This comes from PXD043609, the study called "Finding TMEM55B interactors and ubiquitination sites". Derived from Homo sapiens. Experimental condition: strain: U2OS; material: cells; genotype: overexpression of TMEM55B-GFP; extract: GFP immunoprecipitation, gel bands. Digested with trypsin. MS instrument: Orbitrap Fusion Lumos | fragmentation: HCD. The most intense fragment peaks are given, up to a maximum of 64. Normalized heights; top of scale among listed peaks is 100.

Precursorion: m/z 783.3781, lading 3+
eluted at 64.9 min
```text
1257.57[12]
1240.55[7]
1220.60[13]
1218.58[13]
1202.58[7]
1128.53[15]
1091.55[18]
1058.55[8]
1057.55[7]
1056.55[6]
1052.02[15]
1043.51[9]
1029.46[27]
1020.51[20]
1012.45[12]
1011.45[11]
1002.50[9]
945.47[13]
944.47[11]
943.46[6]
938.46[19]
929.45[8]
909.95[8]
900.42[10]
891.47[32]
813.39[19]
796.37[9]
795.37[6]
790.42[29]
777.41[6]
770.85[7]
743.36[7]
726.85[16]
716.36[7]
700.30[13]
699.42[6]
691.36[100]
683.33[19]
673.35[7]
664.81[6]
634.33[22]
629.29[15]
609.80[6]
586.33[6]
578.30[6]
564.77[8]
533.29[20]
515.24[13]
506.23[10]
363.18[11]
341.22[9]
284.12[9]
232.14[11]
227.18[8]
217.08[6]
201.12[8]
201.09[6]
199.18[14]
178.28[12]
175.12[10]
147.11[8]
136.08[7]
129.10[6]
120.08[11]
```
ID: QEHAAYISEVEAETVGTGIMGR
Reliability: secure
Calculated mass: 2347.1114 Da
Precursor mass error: +0.4 ppm
Intensity explained: 65%
Bond coverage: 15 of 21
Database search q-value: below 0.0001
Species: Homo sapiens
Measured neutral mass: 2347.112 Da
Identified fragments:
  136.08 imm Y
  175.12 y1
  201.09 int EA
  201.12 int IS
  217.08 int SE
  232.14 y2
  363.18 y3
  506.23 b9-H2O(2+)
  515.24 b9(2+)
  533.29 y5
  564.77 b10(2+)
  629.29 b11(2+)
  634.33 y6
  664.81 b12(2+)
  673.35 y7-H2O
  691.36 y7
  700.30 b6
  770.85 b14-H2O(2+)
  790.42 y8
  796.37 b7-NH3
  813.39 b7
  891.47 y9
  900.42 b8
  1002.50 y10-H2O
  1011.45 b9-H2O
  1012.45 b9-H2O+i
  1020.51 y10
  1029.46 b9
  1091.55 y11
  1128.53 b10
  1202.58 y12-H2O
  1220.60 y12
  1240.55 b11-NH3
  1257.57 b11